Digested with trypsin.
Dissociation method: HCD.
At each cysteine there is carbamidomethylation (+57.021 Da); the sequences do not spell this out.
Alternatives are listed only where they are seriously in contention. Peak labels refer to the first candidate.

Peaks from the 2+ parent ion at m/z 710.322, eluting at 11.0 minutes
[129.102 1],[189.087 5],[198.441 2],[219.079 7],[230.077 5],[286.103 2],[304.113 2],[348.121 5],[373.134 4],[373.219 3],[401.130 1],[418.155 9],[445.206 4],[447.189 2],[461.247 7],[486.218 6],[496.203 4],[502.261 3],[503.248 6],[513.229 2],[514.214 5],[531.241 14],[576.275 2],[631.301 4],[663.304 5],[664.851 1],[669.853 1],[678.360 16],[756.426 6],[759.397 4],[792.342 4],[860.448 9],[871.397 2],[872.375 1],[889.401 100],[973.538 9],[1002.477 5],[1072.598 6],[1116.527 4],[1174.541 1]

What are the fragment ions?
{"889.401": "y8", "531.241": "b5", "418.155": "b4", "461.247": "y4", "503.248": "a5", "1002.477": "y9", "514.214": "b5-NH3", "230.077": "int. DN", "189.087": "b2", "663.304": "y6", "445.206": "y8^2", "792.342": "y7", "1116.527": "y10", "286.103": "b3-H2O", "513.229": "b5-H2O", "304.113": "b3", "871.397": "y8-H2O", "576.275": "y5", "872.375": "y8-NH3", "401.130": "b4-NH3"}

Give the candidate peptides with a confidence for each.
STDNLPESDAQSR
Assignment confidence: 99%

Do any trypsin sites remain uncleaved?
Count: 0.

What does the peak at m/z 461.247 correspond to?
m/z 461.247 is labelled y4, which refers to the last 4 residues (AQSR), charge 1+.

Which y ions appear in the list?
y4, y5, y6, y7, y8, y9 and y10.